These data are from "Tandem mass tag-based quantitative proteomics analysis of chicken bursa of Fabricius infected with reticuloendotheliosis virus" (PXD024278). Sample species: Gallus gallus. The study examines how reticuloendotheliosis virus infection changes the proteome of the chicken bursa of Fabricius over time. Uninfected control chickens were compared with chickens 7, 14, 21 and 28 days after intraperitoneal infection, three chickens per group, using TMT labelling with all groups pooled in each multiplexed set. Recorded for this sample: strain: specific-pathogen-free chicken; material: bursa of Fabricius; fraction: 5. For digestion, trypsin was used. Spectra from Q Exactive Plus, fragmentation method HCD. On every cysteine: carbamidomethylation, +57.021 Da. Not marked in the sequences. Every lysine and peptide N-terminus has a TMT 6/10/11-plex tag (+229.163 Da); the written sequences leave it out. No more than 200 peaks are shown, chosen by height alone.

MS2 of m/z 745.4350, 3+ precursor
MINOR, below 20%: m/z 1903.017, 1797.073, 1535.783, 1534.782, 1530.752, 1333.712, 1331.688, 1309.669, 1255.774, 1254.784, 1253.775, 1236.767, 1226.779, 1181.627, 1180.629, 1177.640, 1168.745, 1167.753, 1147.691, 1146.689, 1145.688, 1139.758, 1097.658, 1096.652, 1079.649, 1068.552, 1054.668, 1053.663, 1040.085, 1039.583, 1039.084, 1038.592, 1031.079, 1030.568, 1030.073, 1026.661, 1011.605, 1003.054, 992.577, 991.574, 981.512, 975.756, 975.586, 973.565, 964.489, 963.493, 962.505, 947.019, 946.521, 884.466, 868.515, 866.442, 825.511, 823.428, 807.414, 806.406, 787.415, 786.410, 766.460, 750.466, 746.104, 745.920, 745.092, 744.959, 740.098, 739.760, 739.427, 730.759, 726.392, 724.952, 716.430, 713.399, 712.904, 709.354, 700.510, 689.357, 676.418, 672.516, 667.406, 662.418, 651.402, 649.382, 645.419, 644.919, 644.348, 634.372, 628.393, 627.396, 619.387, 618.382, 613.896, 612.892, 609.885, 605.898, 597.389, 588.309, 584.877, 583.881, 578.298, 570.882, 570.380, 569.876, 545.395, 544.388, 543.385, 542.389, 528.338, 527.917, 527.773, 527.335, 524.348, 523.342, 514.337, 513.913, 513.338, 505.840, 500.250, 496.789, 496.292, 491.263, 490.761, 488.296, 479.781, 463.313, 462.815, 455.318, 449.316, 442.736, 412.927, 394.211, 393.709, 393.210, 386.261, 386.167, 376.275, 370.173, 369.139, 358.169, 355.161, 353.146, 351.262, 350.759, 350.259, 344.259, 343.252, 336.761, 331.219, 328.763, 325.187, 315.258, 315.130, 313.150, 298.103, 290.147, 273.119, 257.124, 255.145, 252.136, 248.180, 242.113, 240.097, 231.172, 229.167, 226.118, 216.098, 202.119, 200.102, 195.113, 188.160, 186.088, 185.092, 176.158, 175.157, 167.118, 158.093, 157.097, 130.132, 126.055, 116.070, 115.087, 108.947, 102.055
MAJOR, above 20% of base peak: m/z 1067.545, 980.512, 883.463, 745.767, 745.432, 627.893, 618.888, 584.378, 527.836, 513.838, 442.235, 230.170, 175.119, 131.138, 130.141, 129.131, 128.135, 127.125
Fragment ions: 175.119 (y(1)+) | 290.147 (y(2)+) | 202.119 (y(3)++) | 588.309 (y(5)+) | 689.357 (y(6)+) | 786.410 (y(7)+) | 393.709 (y(7)++) | 883.463 (y(8)+) | 442.235 (y(8)++) | 980.512 (y(9)+) | 490.761 (y(9)++) | 1067.545 (y(10)+) | 1180.629 (y(11)+) | 1309.669 (y(12)+) | 1534.782 (y(14)+) | 946.521 (y(15)++) | 343.252 (b(1)+) | 700.510 (b(2)+) | 350.759 (b(2)++) | 463.313 (b(4)++) | 1054.668 (b(5)+) | 527.836 (b(5)++) | 1167.753 (b(6)+) | 584.378 (b(6)++) | 1254.784 (b(7)+) | 627.893 (b(7)++) | 676.418 (b(8)++) | 724.952 (b(9)++) | 158.093 (y(1)-NH3+) | 273.119 (y(2)-NH3+) | 500.250 (y(4)-NH3+) | 866.442 (y(8)-NH3+) | 962.505 (y(9)-H2O+) | 963.493 (y(9)-NH3+) | 1236.767 (b(7)-H2O+) | 618.888 (b(7)-H2O++) | 716.430 (b(9)-NH3++) | 315.258 (a(1)+) | 672.516 (a(2)+) | 1139.758 (a(6)+) | 1226.779 (a(7)+) | 739.427 (p-H2O+++) | 745.432 (p+++) | 157.097 (internal SP-CO) | 167.118 (internal PP-CO) | 185.092 (internal SP) | 186.088 (internal AN) | 195.113 (internal PP) | 226.118 (internal PQ) | 355.161 (internal PQE) | 393.210 (internal PPPT) | 455.318 (internal KP) | 102.055 (imm. E) | 230.170 (intact tag) | 127.125 (tag reporter) | 128.135 (tag reporter) | 129.131 (tag reporter) | 130.132 (tag reporter) | 130.141 (tag reporter) | 131.138 (tag reporter) | 231.172 (intact tag iso1) | 344.259 (b(1)+ iso1) | 351.262 (b(2)++ iso1) | 394.211 (y(7)++ iso1) | 442.736 (y(8)++ iso1) | 491.263 (y(9)++ iso1) | 528.338 (b(5)++ iso1) | 584.877 (b(6)++ iso1) | 619.387 (b(7)-H2O++ iso1) | 628.393 (b(7)++ iso1) | 739.760 (p-H2O+++ iso1) | 740.098 (p-H2O+++ iso2) | 745.767 (p+++ iso1) | 746.104 (p+++ iso2) | 787.415 (y(7)+ iso1) | 884.466 (y(8)+ iso1) | 947.019 (y(15)++ iso1) | 964.489 (y(9)-NH3+ iso1) | 981.512 (y(9)+ iso1) | 1068.552 (y(10)+ iso1) | 1181.627 (y(11)+ iso1) | 1535.783 (y(14)+ iso1)
Rank 1: IKPQEISPPPTANLDR (confident, 99%)
Modifications: only the fixed ones
Monoisotopic mass: 2233.2836 Da
Backbone bonds with an ion: 13 of 15
Order taken from the database: P3-Q4, A12-N13